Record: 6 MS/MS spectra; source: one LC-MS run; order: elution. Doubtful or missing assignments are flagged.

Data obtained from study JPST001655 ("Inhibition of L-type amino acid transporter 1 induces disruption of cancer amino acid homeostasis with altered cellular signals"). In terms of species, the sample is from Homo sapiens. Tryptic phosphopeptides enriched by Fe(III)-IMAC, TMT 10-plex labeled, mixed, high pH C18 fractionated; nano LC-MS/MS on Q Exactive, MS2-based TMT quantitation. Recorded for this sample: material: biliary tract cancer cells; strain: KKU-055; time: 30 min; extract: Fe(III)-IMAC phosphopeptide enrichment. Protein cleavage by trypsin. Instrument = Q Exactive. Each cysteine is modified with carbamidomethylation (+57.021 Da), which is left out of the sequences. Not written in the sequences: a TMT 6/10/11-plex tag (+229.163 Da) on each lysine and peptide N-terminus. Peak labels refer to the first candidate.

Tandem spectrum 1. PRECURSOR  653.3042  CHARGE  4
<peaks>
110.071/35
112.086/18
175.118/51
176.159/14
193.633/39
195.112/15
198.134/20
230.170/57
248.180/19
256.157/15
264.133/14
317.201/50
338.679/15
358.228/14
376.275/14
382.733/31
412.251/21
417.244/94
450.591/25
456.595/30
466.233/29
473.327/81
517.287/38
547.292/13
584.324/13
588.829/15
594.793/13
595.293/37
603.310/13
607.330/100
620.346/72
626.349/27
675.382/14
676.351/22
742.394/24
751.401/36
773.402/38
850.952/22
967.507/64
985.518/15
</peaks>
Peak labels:
| m/z | ion |
|---|---|
| 607.330 | y5+ |
| 417.244 | b6-H3PO4++ |
| 967.507 | y9-H3PO4+ |
| 230.170 | intact tag |
| 175.118 | y1+ |
| 317.201 | b1+ |
| 773.402 | y7-H3PO4+ |
| 110.071 | immonium H |
| 382.733 | b5++ |
| 466.233 | b6++ |
| 676.351 | y6-H3PO4+ |
| 112.086 | immonium R-NH3 |
| 195.112 | int(PP) |
| 338.679 | y6-H3PO4++ |
Top candidate: SPPPRS[+79.9663]PPPRS[+79.9663]PPPS[+79.9663]PPTHR
Assignment confidence: probable, 90%

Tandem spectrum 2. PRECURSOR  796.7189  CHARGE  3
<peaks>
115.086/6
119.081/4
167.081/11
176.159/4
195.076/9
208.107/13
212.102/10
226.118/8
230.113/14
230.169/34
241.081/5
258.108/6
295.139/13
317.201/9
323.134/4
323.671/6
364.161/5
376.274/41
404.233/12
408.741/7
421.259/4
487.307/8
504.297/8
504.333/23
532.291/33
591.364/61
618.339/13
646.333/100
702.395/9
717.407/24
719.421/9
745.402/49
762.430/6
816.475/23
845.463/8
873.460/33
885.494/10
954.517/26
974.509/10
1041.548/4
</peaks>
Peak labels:
| m/z | ion |
|---|---|
| 646.333 | b4+ |
| 591.364 | y3+ |
| 745.402 | b5+ |
| 376.274 | y1+ |
| 230.169 | intact tag |
| 873.460 | b6+ |
| 532.291 | b3+ |
| 717.407 | a5+ |
| 504.333 | y2+ |
| 816.475 | y5+ |
| 230.113 | int(QT) |
| 618.339 | a4+ |
| 404.233 | b2+ |
| 885.494 | y6-H3PO4+ |
| 212.102 | int(QT-H2O) |
| 974.509 | b7+ |
| 702.395 | y4-NH3+ |
| 719.421 | y4+ |
| 317.201 | b1+ |
| 487.307 | y2-NH3+ |
| 845.463 | a6+ |
| 226.118 | int(PQ) |
| 504.297 | a3+ |
| 408.741 | y5++ |
| 258.108 | int(QE) |
Top candidate: SSQNVQTQESSS[+79.9663]PQSQK
Assignment confidence: likely, 75%
Not ruled out: SSQNVQTQES[+79.9663]SSPQSQK (unlikely, 10%); SSQNVQTQESS[+79.9663]SPQSQK (unlikely, 10%)

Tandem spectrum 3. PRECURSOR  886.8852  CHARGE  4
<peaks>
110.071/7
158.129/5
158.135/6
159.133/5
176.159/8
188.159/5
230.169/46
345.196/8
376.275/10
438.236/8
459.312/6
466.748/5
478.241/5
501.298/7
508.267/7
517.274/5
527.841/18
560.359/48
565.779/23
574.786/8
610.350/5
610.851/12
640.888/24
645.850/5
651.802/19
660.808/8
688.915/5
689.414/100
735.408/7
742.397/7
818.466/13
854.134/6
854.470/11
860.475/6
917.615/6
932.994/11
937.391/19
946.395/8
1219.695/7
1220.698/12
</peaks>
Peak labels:
| m/z | ion |
|---|---|
| 689.414 | y8++ |
| 560.359 | y3+ |
| 230.169 | intact tag |
| 640.888 | y7++ |
| 527.841 | y5++ |
| 818.466 | int(PPEHK) |
| 376.275 | y1+ |
| 345.196 | b1+ |
| 438.236 | b6-H3PO4++ |
| 735.408 | b4+ |
| 501.298 | b2+ |
| 110.071 | immonium H |
| 917.615 | y4+ |
| 459.312 | y4++ |
| 466.748 | b7-H3PO4++ |
Top candidate: DRPHAS[+79.9663]GT[+79.9663]DGDES[+79.9663]EEDPPEHKPSK
Assignment confidence: possible, 50%

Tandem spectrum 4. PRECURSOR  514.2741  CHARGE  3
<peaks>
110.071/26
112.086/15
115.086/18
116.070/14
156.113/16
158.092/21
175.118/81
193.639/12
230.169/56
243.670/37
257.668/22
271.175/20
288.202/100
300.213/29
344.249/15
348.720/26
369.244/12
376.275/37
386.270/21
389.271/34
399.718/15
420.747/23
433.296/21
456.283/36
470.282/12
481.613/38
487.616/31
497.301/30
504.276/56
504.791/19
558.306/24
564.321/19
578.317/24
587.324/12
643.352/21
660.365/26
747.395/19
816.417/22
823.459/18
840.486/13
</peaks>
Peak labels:
| m/z | ion |
|---|---|
| 288.202 | y2+ |
| 175.118 | y1+ |
| 230.169 | intact tag |
| 504.276 | y4+ |
| 481.613 | precursor-H3PO4+++ |
| 497.301 | b2-NH3+ |
| 660.365 | y6+ |
| 348.720 | b4-H3PO4++ |
| 578.317 | b9-H3PO4++ |
| 420.747 | b6-H3PO4++ |
| 816.417 | y8-H3PO4+ |
| 257.668 | b2++ |
| 386.270 | b1+ |
| 158.092 | y1-NH3+ |
| 271.175 | y2-NH3+ |
| 747.395 | y7+ |
| 112.086 | immonium R-NH3 |
| 840.486 | b6-H3PO4+ |
| 193.639 | b1++ |
| 470.282 | b7-H3PO4++ |
Top candidate: RQLS[+79.9663]SGVSEIR
Assignment confidence: confident, 98%

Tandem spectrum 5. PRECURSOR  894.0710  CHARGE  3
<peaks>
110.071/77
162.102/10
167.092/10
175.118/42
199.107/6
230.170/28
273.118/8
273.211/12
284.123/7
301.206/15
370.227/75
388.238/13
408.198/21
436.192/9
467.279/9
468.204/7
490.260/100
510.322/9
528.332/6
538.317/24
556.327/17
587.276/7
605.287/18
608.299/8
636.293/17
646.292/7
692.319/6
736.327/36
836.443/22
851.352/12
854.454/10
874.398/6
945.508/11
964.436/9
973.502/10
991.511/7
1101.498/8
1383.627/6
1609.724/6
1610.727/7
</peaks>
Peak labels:
| m/z | ion |
|---|---|
| 490.260 | y4+ |
| 110.071 | immonium H |
| 370.227 | b2-H3PO4+ |
| 175.118 | y1+ |
| 230.170 | intact tag |
| 538.317 | b4-H3PO4+ |
| 836.443 | b8-H3PO4+ |
| 636.293 | b4+ |
| 301.206 | b1+ |
| 273.211 | a1+ |
| 973.502 | b9-H3PO4+ |
| 436.192 | int(PGSGH) |
| 467.279 | b3-H3PO4+ |
| 273.118 | y2-NH3+ |
| 608.299 | a4+ |
| 468.204 | b2+ |
| 587.276 | y5-NH3+ |
| 284.123 | int(PEG) |
Top candidate: AS[+79.9663]PAPGSGHPEGPGAHLDMNSLDR selected as M+1
Assignment confidence: probable, 85%

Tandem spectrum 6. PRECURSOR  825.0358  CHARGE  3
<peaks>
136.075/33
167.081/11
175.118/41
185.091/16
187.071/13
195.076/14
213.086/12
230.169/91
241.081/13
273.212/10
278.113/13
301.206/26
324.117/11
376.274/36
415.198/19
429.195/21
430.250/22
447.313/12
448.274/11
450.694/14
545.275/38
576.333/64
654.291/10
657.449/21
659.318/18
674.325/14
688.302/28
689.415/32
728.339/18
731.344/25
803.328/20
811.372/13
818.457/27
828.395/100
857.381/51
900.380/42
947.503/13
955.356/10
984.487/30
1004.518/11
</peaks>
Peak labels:
| m/z | ion |
|---|---|
| 828.395 | y7+ |
| 230.169 | intact tag |
| 857.381 | b6-H3PO4+ |
| 175.118 | y1+ |
| 545.275 | b3+ |
| 136.075 | immonium Y |
| 984.487 | y9+ |
| 301.206 | b1+ |
| 731.344 | y6+ |
| 430.250 | b2+ |
| 728.339 | b5-H3PO4+ |
| 659.318 | b4+ |
| 674.325 | y5+ |
| 278.113 | int(GYG) |
| 811.372 | y7-NH3+ |
| 955.356 | b6+ |
| 654.291 | int(PGPTWD) |
| 273.212 | a1+ |
Top candidate: AEN[+0.9840]NS[+79.9663]EVGASGYGVPGPTWDR
Assignment confidence: probable, 90%